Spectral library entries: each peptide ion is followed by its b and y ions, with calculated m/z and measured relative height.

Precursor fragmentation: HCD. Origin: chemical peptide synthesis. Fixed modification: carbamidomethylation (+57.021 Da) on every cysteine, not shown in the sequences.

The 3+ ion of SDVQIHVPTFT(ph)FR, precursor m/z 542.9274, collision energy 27
#1 '175.119','0.09' "y1"
#2 '203.066','0.65' "b2"
#3 '302.135','0.13' "b3"
#4 '322.187','0.26' "y2"
#5 '340.672','0.08' "b6^2"
#6 '424.689','0.34' "y6^2"
#7 '430.193','0.10' "b4"
#8 '474.223','0.05' "y7^2"
#9 '543.277','1.00' "b5"
#10 '599.294','0.18' "y9^2"
#11 '650.270','0.06' "y4"
#12 '663.324','0.28' "y10^2"
#13 '680.336','0.23' "b6"
#14 '712.858','0.57' "y11^2"
#15 '770.371','0.20' "y12^2"
#16 '779.405','0.14' "b7"
#17 '848.370','0.78' "y6"
#18 '947.439','0.10' "y7"
#19 '1084.498','0.05' "y8"

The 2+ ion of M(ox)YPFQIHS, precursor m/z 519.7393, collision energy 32
#1 '243.109','0.46' "y2"
#2 '311.106','0.17' "b2"
#3 '356.193','0.16' "y3"
#4 '364.690','0.27' "y6^2"
#5 '484.251','0.11' "y4"
#6 '631.320','0.19' "y5"
#7 '728.373','1.00' "y6"
#8 '796.370','0.04' "b6"
#9 '891.436','0.04' "y7"

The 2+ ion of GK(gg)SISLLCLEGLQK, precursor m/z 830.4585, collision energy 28
#1 '147.113','0.06' "y1"
#2 '275.171','0.11' "y2"
#3 '300.167','0.38' "b2"
#4 '387.199','0.29' "b3"
#5 '388.255','0.04' "y3"
#6 '445.277','0.30' "y4"
#7 '500.283','0.20' "b4"
#8 '574.320','0.18' "y5"
#9 '587.315','0.11' "b5"
#10 '637.363','0.01' "y11^2"
#11 '687.404','0.18' "y6"
#12 '700.399','0.16' "b6"
#13 '801.948','0.09' "y13^2"
#14 '813.483','0.20' "b7"
#15 '847.434','0.49' "y7"
#16 '960.518','0.55' "y8"
#17 '973.514','0.06' "b8"
#18 '1073.602','0.34' "y9"
#19 '1086.598','0.07' "b9"
#20 '1160.634','1.00' "y10"
#21 '1215.640','0.10' "b10"
#22 '1273.718','0.35' "y11"
#23 '1360.750','0.81' "y12"
#24 '1385.746','0.06' "b12"
#25 '1513.804','0.02' "b13"

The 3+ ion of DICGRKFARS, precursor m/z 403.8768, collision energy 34
#1 '229.118','0.02' "b2"
#2 '333.188','0.02' "y3"
#3 '411.241','0.17' "y7^2"
#4 '480.257','0.03' "y4"
#5 '491.256','1.00' "y8^2"
#6 '547.798','0.03' "y9^2"
#7 '552.790','0.06' "b9^2"
#8 '608.352','0.02' "y5"

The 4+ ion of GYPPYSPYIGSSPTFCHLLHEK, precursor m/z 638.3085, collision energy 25
#1 '147.113','0.01' "y1"
#2 '221.092','0.09' "b2"
#3 '276.155','0.01' "y2"
#4 '413.214','0.02' "y3"
#5 '427.885','0.01' "y10^3"
#6 '542.274','0.05' "y8^2"
#7 '542.608','0.04' "y14^3"
#8 '629.314','0.11' "y16^3"
#9 '641.324','0.34' "y10^2"
#10 '665.293','0.06' "b6"
#11 '684.840','0.13' "y11^2"
#12 '728.356','0.20' "y12^2"
#13 '745.030','0.06' "y19^3"
#14 '756.867','1.00' "y13^2"
#15 '762.346','0.02' "b7"
#16 '777.381','0.60' "y20^3"
#17 '813.409','0.30' "y14^2"
#18 '894.941','0.03' "y15^2"
#19 '925.409','0.14' "b8"
#20 '943.467','0.03' "y16^2"
#21 '986.983','0.02' "y17^2"
#22 '1083.540','0.01' "y8"
#23 '1281.641','0.01' "y10"

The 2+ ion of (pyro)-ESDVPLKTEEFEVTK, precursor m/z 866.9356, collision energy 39
#1 '147.113','0.53' "y1"
#2 '199.071','0.05' "b2"
#3 '248.160','1.00' "y2"
#4 '314.098','0.30' "b3"
#5 '347.229','0.34' "y3"
#6 '413.167','0.64' "b4"
#7 '441.216','0.03' "y7^2"
#8 '476.271','0.16' "y4"
#9 '510.219','0.14' "b5"
#10 '555.787','0.12' "y9^2"
#11 '612.330','0.04' "y10^2"
#12 '623.340','0.23' "y5"
#13 '629.304','0.02' "b11^2"
#14 '660.856','0.14' "y11^2"
#15 '710.390','0.01' "y12^2"
#16 '752.383','0.15' "y6"
#17 '852.446','0.05' "b8"
#18 '881.425','0.14' "y7"
#19 '981.489','0.06' "b9"
#20 '982.473','0.44' "y8"
#21 '1110.568','0.38' "y9"
#22 '1223.652','0.11' "y10"
#23 '1257.600','0.02' "b11"
#24 '1320.705','0.20' "y11"
#25 '1386.642','0.03' "b12"

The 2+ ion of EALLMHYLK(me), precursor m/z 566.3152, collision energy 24
#1 '161.128','0.16' "y1"
#2 '201.087','0.42' "b2"
#3 '274.213','0.08' "y2"
#4 '314.171','0.46' "b3"
#5 '409.733','0.20' "y6^2"
#6 '427.255','0.13' "b4"
#7 '437.276','0.18' "y3"
#8 '466.275','0.77' "y7^2"
#9 '501.794','0.28' "y8^2"
#10 '558.296','0.08' "b5"
#11 '574.335','0.58' "y4"
#12 '695.354','0.07' "b6"
#13 '705.375','1.00' "y5"
#14 '818.459','0.78' "y6"
#15 '858.418','0.04' "b7"
#16 '931.543','0.31' "y7"
#17 '971.502','0.12' "b8"
#18 '1002.581','0.02' "y8"

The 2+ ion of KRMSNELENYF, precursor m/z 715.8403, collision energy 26
#1 '166.086','0.09' "y1"
#2 '285.203','0.03' "b2"
#3 '329.150','0.35' "y2"
#4 '373.684','0.02' "b6^2"
#5 '430.226','0.06' "b7^2"
#6 '443.193','0.07' "y3"
#7 '494.748','0.15' "b8^2"
#8 '503.276','0.02' "b4"
#9 '551.769','0.67' "b9^2"
#10 '572.235','0.03' "y4"
#11 '617.319','0.04' "b5"
#12 '633.301','1.00' "b10^2"
#13 '685.319','0.02' "y5"
#14 '746.361','0.14' "b6"
#15 '859.445','0.19' "b7"
#16 '988.488','0.32' "b8"
#17 '1102.531','0.27' "b9"
#18 '1265.594','0.02' "b10"
#19 '1302.578','0.02' "y10"